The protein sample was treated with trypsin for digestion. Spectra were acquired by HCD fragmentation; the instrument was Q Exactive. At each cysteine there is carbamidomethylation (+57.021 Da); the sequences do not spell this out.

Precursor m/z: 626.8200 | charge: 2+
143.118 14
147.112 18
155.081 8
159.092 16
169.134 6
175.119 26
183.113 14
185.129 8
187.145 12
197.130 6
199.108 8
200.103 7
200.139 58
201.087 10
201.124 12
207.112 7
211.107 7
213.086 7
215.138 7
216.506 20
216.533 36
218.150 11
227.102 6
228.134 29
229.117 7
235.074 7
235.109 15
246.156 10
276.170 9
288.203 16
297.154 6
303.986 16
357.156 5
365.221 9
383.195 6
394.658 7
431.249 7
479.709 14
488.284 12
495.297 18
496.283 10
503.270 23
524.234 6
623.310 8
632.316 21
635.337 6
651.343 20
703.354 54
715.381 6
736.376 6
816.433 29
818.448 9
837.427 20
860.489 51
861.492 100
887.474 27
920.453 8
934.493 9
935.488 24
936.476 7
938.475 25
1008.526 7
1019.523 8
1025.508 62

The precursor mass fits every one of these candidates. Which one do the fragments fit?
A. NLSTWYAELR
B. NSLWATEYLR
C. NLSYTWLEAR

A (NLSTWYAELR). The counts of b and y ions that match are 8 for A, 3 for B and 6 for C.

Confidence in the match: 99%
Fragment ions: 159.092 -> imm(W), 175.119 -> y1, 200.139 -> a2, 211.107 -> b2-NH3, 228.134 -> b2, 288.203 -> y2, 297.154 -> b3-H2O, 488.284 -> y4, 651.343 -> y5, 837.427 -> y6, 920.453 -> y7-H2O, 938.475 -> y7, 1025.508 -> y8